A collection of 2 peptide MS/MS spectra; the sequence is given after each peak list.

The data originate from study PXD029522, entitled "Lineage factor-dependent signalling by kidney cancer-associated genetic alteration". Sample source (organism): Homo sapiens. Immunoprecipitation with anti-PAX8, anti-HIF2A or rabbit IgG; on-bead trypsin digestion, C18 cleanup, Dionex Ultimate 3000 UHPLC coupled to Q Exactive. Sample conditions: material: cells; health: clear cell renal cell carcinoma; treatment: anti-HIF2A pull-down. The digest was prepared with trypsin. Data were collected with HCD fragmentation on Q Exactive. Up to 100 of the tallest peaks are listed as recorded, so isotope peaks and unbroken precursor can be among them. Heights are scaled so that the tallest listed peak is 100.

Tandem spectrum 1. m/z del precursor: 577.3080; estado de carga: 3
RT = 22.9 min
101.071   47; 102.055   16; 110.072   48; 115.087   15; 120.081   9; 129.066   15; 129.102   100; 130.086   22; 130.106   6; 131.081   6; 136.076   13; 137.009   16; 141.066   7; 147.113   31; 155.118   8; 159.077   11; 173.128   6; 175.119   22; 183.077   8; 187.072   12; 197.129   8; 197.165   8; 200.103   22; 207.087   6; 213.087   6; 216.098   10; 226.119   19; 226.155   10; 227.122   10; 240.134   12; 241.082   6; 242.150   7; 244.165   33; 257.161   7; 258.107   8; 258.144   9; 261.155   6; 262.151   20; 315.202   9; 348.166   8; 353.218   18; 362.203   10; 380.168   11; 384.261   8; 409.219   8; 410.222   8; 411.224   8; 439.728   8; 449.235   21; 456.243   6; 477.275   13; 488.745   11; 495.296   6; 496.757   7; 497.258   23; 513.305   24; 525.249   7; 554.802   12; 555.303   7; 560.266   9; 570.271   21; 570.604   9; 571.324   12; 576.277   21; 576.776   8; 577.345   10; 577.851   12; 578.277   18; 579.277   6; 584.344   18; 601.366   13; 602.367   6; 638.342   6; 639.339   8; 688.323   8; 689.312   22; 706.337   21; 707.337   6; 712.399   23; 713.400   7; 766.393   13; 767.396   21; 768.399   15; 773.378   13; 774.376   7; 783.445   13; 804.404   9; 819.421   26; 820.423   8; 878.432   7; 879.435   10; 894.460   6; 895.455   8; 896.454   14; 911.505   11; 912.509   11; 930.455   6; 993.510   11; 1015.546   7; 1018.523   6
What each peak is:
- imm(Q), 101.071
- imm(E), 102.055
- y1-H2O, 129.102
- y1-NH3, 130.086
- y1-H2O isotope, 130.106
- y1, 147.113
- y2-H2O, 257.161
- y2-NH3, 258.144
- y3, 362.203
- b4, 384.261
- y4, 449.235
- b5-H2O, 495.296
- b5, 513.305
- y5-H2O, 560.266
- b6, 584.344
- y6-H2O, 688.323
- y6-NH3, 689.312
- y6, 706.337
- y6 isotope, 707.337
- b7, 712.399
- b7 isotope, 713.400
- b8, 783.445
- y7, 819.421
- y7 isotope, 820.423
- b9-NH3, 894.460
- b9, 911.505
- b9 isotope, 912.509
- y8-NH3, 930.455
- y9, 1018.523
Assignment: KALAEAQAQLQESSQK [firm]

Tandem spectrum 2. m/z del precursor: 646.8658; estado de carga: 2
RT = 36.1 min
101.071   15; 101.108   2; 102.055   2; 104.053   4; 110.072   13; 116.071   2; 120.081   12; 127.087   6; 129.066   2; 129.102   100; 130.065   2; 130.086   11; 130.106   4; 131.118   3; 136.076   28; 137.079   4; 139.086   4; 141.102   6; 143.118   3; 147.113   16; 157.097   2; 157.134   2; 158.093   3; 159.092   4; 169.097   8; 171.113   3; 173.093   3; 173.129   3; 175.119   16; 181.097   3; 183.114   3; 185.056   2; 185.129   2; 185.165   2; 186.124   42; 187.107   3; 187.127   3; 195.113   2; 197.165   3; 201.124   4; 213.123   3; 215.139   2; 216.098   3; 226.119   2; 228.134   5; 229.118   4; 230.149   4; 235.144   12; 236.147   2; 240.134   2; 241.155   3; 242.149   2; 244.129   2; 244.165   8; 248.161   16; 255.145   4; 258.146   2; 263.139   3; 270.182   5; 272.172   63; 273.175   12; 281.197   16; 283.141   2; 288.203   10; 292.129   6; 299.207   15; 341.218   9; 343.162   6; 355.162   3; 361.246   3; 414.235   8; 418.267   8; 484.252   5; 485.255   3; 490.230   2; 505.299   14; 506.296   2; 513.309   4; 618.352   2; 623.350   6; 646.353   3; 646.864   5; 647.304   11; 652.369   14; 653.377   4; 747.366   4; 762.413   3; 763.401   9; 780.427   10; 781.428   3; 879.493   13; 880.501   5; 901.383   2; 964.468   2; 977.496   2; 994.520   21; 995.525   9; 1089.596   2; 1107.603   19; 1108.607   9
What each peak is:
- imm(Q), 101.071
- imm(K), 101.108
- imm(F), 120.081
- y1-H2O, 129.102
- y1-NH3, 130.086
- y1-H2O isotope, 130.106
- y1, 147.113
- b2-NH3, 169.097
- b2, 186.124
- b2 isotope, 187.127
- y2-H2O, 230.149
- internal-SGL-H2O, 240.134
- y2, 248.161
- internal-SGL, 258.146
- b3-H2O, 281.197
- internal-FSG, 292.129
- b3, 299.207
- internal-DVQ, 343.162
- y3, 361.246
- b4, 414.235
- y4, 418.267
- internal-DVQF, 490.230
- y5, 505.299
- y11++, 618.352
- b6-H2O, 623.350
- p++, 646.864
- y6, 652.369
- y6 isotope, 653.377
- y7-H2O, 762.413
- y7-NH3, 763.401
- y7, 780.427
- y7 isotope, 781.428
- y8, 879.493
- y8 isotope, 880.501
- y9-NH3, 977.496
- y9, 994.520
- y9 isotope, 995.525
- y10-H2O, 1089.596
- y10, 1107.603
- y10 isotope, 1108.607
Assignment: GKLDVQFSGLTK [firm]